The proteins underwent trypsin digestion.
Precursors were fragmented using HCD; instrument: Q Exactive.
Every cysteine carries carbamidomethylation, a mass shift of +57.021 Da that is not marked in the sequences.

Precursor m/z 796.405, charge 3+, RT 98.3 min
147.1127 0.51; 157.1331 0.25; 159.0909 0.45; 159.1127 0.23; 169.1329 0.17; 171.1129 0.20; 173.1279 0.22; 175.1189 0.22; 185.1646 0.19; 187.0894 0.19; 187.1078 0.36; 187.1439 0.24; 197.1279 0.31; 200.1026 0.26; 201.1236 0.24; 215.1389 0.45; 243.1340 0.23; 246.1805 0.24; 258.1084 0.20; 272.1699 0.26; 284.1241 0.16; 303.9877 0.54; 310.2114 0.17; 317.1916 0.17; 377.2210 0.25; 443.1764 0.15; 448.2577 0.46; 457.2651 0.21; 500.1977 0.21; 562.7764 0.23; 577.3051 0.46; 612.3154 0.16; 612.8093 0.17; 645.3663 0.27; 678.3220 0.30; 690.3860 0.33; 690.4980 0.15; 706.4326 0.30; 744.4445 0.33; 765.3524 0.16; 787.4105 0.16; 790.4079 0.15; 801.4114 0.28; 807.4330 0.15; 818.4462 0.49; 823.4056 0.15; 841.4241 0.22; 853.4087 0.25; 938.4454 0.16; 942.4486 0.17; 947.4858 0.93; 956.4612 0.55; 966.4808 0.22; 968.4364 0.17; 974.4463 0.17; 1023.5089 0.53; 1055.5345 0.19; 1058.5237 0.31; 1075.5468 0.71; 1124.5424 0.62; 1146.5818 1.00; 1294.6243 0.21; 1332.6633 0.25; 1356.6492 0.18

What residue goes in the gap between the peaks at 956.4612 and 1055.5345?
For a gap of 99.0733, the match is valine (V), with residue mass 99.0684.

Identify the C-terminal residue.
Residue: lysine (K).

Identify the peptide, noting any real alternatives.
#1 ITLEGPTEDVSVAQEQIEAMVK, 99%

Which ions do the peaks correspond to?
y1+ at 147.1127; int VS-CO at 159.1127; int VA at 171.1129; int VS at 187.1078; a2+ at 187.1439; b2-H2O+ at 197.1279; int AQ at 200.1026; b2+ at 215.1389; int LE at 243.1340; y2+ at 246.1805; int QE at 258.1084; int EGP at 284.1241; b3-H2O+ at 310.2114; y3+ at 377.2210; int PTED at 443.1764; y4+ at 448.2577; b4+ at 457.2651; y5+ at 577.3051; y6+ at 690.3860; p-H2O+++ at 790.4079; y7-NH3+ at 801.4114; y7+ at 818.4462; b8+ at 841.4241; b9-H2O+ at 938.4454; y8+ at 947.4858; b9+ at 956.4612; b10+ at 1055.5345; y9-NH3+ at 1058.5237; y9+ at 1075.5468; b11-H2O+ at 1124.5424; y10+ at 1146.5818

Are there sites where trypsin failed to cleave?
No missed sites.

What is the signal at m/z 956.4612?
m/z 956.4612 is identified as b9+, representing the first 9 residues (ITLEGPTED), charge 1+.

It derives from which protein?
Vigilin (HDLBP, A0A3Q1NND0), residues 408 to 429.

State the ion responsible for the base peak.
The signal at m/z 1146.5818 corresponds to y10+, namely the last 10 residues (AQEQIEAMVK), charge 1+.